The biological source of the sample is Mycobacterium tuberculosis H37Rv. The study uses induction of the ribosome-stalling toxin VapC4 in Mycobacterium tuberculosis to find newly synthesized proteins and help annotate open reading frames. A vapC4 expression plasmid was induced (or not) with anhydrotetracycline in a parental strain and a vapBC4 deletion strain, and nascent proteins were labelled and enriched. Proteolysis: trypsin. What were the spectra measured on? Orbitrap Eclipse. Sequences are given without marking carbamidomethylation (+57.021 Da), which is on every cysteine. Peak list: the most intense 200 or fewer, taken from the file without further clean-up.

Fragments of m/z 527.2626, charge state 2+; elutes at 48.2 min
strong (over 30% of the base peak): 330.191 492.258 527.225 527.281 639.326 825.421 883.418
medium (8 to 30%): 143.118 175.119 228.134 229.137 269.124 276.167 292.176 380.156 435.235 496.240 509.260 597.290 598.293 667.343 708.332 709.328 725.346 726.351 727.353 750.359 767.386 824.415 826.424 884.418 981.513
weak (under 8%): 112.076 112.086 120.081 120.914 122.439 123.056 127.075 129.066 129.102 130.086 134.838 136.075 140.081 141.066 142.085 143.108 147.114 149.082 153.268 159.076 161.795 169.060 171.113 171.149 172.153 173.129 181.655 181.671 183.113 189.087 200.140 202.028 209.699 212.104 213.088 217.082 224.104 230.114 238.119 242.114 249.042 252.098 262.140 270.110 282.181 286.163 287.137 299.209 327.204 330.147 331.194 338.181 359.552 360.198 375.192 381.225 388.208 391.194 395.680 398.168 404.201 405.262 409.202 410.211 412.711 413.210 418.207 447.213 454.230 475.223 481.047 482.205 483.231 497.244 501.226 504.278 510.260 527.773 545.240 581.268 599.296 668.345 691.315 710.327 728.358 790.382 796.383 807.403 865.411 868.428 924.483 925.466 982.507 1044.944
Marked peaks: 112.09 (Imm-R-NH3); 136.08 (Imm-Y); 143.12 (a2); 171.11 (b2); 175.12 (y1); 276.17 (y2); 391.19 (y3); 483.23 (y8-NH3 2+); 504.28 (y4); 667.34 (y5); 668.35 (y5 13C); 796.38 (y6); 865.41 (y7-H2O); 883.42 (y7); 884.42 (y7 13C)
Top hit: AVSEYIDTR 99%
Elemental formula: C45H72N12O17
Monoisotopic mass: 1052.5138 Da
Intensity explained: 17%
Backbone bonds with an ion: 7 of 8
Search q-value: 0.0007
Protein match: UPF0603 protein Rv2345 (Rv2345, P9WFJ5)
Taxon: Mycobacterium tuberculosis
Stretches of unproven order: A1-V2
Probable co-eluting peptide: AGVVQTSFDK (2+), giving 129.07 (b2); 147.11 (y1); 228.13 (b3); 262.14 (y2); 327.20 (b4); 496.24 (y4); 597.29 (y5); 725.35 (y6); 824.42 (y7)